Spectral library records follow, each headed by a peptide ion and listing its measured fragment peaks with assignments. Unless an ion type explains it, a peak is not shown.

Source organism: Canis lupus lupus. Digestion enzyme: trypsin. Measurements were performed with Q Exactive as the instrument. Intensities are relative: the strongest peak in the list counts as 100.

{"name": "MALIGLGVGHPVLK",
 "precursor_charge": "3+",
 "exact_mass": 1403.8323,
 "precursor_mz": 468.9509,
 "mz_array": [104.053,110.071,129.102,130.086,143.117,147.112,157.133,171.112,175.089,185.127,197.128,199.180,203.084,227.174,228.133,260.196,284.195,316.168,351.174,403.746,456.316,460.286,488.799,545.338,650.396,749.459,806.485,919.567,976.587],
 "intensity_array": [82,20,57,42,45,70,22,25,85,19,9,53,89,16,17,37,18,28,12,21,67,18,28,19,55,15,100,15,60],
 "annotation": ["M immonium","H immonium","y1-H2O","y1-NH3","internal IG-CO","y1","internal AL-CO","internal IG","a2","internal AL","internal PV","internal LI-CO","b2","internal LI","internal GLG","y2","internal LIG","b3","internal GVGH","y8++","y4","y9++","y10++","y11++","y6","y7","y8","y9","y10"]}
Confidence: 99%